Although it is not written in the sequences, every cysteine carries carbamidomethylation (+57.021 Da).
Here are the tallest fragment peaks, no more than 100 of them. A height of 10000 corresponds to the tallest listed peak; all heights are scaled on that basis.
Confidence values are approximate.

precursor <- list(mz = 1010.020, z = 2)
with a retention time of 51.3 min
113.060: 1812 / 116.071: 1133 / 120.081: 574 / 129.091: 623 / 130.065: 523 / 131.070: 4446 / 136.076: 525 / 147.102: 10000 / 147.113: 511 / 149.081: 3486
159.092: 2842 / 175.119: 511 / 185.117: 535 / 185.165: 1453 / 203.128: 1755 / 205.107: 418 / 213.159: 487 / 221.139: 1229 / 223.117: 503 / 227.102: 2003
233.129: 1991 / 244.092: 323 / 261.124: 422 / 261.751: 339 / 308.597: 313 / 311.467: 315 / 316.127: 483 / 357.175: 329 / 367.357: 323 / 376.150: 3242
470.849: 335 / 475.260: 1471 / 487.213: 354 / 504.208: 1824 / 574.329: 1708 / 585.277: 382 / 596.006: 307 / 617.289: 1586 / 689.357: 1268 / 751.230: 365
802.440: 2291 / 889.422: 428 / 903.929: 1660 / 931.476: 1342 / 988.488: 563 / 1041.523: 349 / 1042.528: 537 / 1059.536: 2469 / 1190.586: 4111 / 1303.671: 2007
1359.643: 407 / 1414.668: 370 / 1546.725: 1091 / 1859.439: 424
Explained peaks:
mz,ion
175.119,y1+
475.260,y4+
574.329,y5+
689.357,y6+
802.440,y7+
931.476,y8+
1059.536,y9+
1190.586,y10+
1303.671,y11+
1546.725,y13+
903.929,y15++
213.159,b2+
1041.523,y9-H2O+
1042.528,y9-NH3+
185.165,a2+
357.175,DQL internal
376.150,PYD internal
504.208,PYDQ internal
617.289,PYDQL internal
136.076,imm(Y)
Call: VLPYDQLMQELDVSNVR
Reliability: fairly confident
Formula: C88H143N23O29S | Bond coverage: 11 of 16 | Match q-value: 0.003 | Neutral mass: 2018.025 Da | Residues whose order the peaks leave open: V1-L2, P3-Y4, D5-Q6, S14-V16

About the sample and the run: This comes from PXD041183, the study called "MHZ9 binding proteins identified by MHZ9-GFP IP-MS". Material from Oryza sativa was analysed. Experimental condition: material: etiolated seedlings; treatment: ethylene; dose: 10 μL/L; time: 8 h ethylene, 2-day-old seedlings; extract: GFP-Trap immunoprecipitation. Protease: trypsin. What were the spectra measured on? Q Exactive.